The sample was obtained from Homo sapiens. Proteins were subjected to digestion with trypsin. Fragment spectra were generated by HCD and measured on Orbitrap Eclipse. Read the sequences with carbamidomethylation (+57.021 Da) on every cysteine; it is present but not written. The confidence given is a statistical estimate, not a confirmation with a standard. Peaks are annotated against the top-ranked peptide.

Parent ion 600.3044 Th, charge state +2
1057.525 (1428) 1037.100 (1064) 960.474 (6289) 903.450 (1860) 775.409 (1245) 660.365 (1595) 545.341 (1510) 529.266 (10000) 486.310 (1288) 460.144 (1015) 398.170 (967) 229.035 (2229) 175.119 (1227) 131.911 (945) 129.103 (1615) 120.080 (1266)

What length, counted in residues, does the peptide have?
A total of 13 residues.

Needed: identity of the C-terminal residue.
It is arginine (R).

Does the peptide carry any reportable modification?
Nope.

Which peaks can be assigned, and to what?
175.119 = y1, 545.341 = y5, 660.365 = y6, 903.450 = y9, 960.474 = y10, 1057.525 = y11, 529.266 = y11²⁺, 398.170 = int PGGAD

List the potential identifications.
AAPGGADDLSAVR (prob. 99%)

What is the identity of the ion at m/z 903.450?
It is y9 at m/z 903.450: the last 9 residues (GADDLSAVR), charge 1+.

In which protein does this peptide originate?
FHF complex subunit HOOK-interacting protein 1B (FHIP1B, Q8N612), residues 58 to 70.

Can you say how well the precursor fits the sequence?
Calculated m/z 600.3044 implies an error of 0.0 ppm.